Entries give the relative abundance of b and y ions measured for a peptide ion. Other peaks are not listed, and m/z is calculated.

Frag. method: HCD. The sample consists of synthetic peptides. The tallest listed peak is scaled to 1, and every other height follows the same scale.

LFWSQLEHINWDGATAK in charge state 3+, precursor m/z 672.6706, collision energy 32
878.426   1.00 y15++
785.378   0.86 b12++
785.386   0.86 y14++
951.960   0.50 y16++
862.405   0.42 y8+
447.256   0.41 y5+
261.160   0.40 b2+
562.283   0.37 y6+
741.870   0.27 y13++
1112.548   0.24 y10+
147.113   0.21 y1+
748.362   0.20 y7+
975.489   0.18 y9+
677.841   0.16 y12++
218.150   0.13 y2+
556.778   0.11 y10++
1241.591   0.11 y11+
319.198   0.11 y3+
621.299   0.06 y11++
1354.675   0.03 y12+
390.235   0.02 y4+

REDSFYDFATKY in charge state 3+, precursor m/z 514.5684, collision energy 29
635.278   1.00 b5+
488.210   0.40 b4+
482.261   0.39 y4+
913.369   0.32 b7+
744.356   0.25 y6+
629.329   0.25 y5+
310.176   0.24 y2+
411.224   0.24 y3+
182.081   0.21 y1+
798.342   0.12 b6+
315.168   0.12 y5++
401.178   0.08 b3+
907.420   0.06 y7+
454.213   0.03 y7++
1060.437   0.03 b8+
1232.522   0.02 b10+
457.188   0.02 b7++
1131.474   0.02 b9+
399.674   0.02 b6++
286.151   0.01 b2+
372.682   0.01 y6++
530.722   0.01 b8++
616.765   0.01 b10++
241.634   0.01 y4++
318.143   0.01 b5++
201.093   0.01 b3++

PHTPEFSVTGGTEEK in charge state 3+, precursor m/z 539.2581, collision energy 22
721.336   1.00 y7+
620.289   0.74 y6+
361.172   0.46 y7++
498.743   0.35 b9++
796.362   0.30 b7+
563.267   0.24 y5+
895.431   0.20 b8+
398.685   0.20 b7++
527.254   0.19 b10++
709.330   0.13 b6+
562.262   0.11 b5+
820.405   0.11 y8+
448.219   0.10 b8++
410.706   0.08 y8++
147.113   0.08 y1+
203.103   0.07 y3++
454.222   0.07 y9++
235.119   0.06 b2+
276.155   0.06 y2+
355.169   0.05 b6++
691.328   0.05 y13++
907.437   0.05 y9+
527.756   0.05 y10++
336.167   0.04 b3+
506.246   0.03 y4+

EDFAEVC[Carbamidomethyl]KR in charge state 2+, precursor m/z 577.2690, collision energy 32
762.393   1.00 y6+
691.356   0.95 y5+
562.313   0.75 y4+
455.234   0.61 y7++
245.077   0.51 b2+
463.245   0.49 y3+
909.461   0.34 y7+
381.700   0.25 y6++
175.119   0.21 y1+
512.748   0.20 y8++
392.145   0.17 b3+
303.214   0.10 y2+
346.181   0.09 y5++
1024.488   0.08 y8+
463.182   0.05 b4+
592.225   0.05 b5+
281.660   0.03 y4++

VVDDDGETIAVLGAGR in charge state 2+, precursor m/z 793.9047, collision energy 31
1388.665   1.00 y14+
857.520   0.81 y9+
643.389   0.79 y7+
1043.584   0.56 y11+
473.283   0.52 y5+
360.199   0.42 y4+
756.473   0.41 y8+
1158.611   0.35 y12+
572.352   0.30 y6+
199.144   0.30 b2+
1273.638   0.30 y13+
986.563   0.16 y10+
314.171   0.11 b3+
232.140   0.09 y2+
303.178   0.06 y3+
175.119   0.06 y1+
1487.734   0.05 y15+
429.198   0.04 b4+
544.225   0.04 b5+
831.337   0.02 b8+
730.289   0.02 b7+
1015.458   0.02 b10+
1227.610   0.02 b12+
944.421   0.02 b9+
1114.526   0.02 b11+
601.246   0.01 b6+

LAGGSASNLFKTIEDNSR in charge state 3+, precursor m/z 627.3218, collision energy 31
848.418   1.00 y16++
883.937   0.49 y17++
185.128   0.35 b2+
834.395   0.32 y7+
1109.559   0.21 y9+
962.490   0.20 y8+
376.194   0.18 y3+
620.263   0.17 y5+
819.908   0.13 y15++
712.362   0.12 y12++
733.348   0.12 y6+
747.881   0.09 y13++
791.397   0.09 y14++
491.221   0.08 y4+
1222.643   0.06 y10+
175.119   0.05 y1+
242.150   0.05 b3+
668.846   0.04 y11++
1336.686   0.03 y11+
1423.718   0.03 y12+
658.315   0.03 b8+
555.283   0.03 y9++
611.825   0.02 y10++
386.203   0.02 b5+
481.749   0.02 y8++
262.151   0.02 y2+
771.400   0.01 b9+
299.171   0.01 b4+
1147.611   0.01 b12+
809.907   0.01 b16++
853.423   0.01 b17++
918.468   0.01 b10+
457.241   0.01 b6+

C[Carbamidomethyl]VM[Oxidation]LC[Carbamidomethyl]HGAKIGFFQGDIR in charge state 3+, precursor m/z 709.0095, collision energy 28
288.203   1.00 y2+
933.461   0.61 y16++
919.413   0.52 b16++
939.468   0.49 y8+
803.401   0.24 y14++
175.119   0.23 y1+
735.378   0.22 y6+
260.106   0.22 b2+
407.142   0.21 b3+
1052.552   0.18 y9+
588.310   0.17 y5+
723.386   0.17 y13++
593.780   0.15 b10++
882.447   0.15 y7+
859.943   0.14 y15++
654.857   0.12 y12++
537.238   0.11 b9++
945.374   0.10 b8+
460.251   0.04 y4+
590.827   0.04 y10++

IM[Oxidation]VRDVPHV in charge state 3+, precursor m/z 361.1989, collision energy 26
484.753   1.00 y8++
411.235   0.45 y7++
352.198   0.19 y3+
730.392   0.16 b6+
255.145   0.16 y2+
118.086   0.09 y1+
361.701   0.06 y6++
365.699   0.05 b6++
451.266   0.05 y4+
316.165   0.05 b5++
261.127   0.04 b2+
566.293   0.03 y5+

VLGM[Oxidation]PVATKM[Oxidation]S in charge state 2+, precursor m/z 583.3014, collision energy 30
749.386   1.00 y7+
270.181   0.57 b3+
953.443   0.26 y9+
417.217   0.26 b4+
213.160   0.24 b2+
553.265   0.21 y5+
375.197   0.18 y7++
482.228   0.16 y4+
381.180   0.12 y3+
253.085   0.11 y2+
448.714   0.07 y8++
652.333   0.04 y6+
613.338   0.03 b6+
785.423   0.03 b8+
1066.527   0.03 y10+
913.518   0.02 b9+

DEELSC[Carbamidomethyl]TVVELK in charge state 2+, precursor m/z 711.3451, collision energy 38
245.077   1.00 b2+
374.119   0.41 b3+
935.487   0.25 y8+
260.197   0.24 y2+
488.308   0.23 y4+
389.239   0.16 y3+
147.113   0.14 y1+
688.424   0.10 y6+
848.455   0.10 y7+
1048.571   0.08 y9+
587.376   0.07 y5+
487.203   0.03 b4+
1177.613   0.02 y10+
574.235   0.02 b5+
424.731   0.01 y7++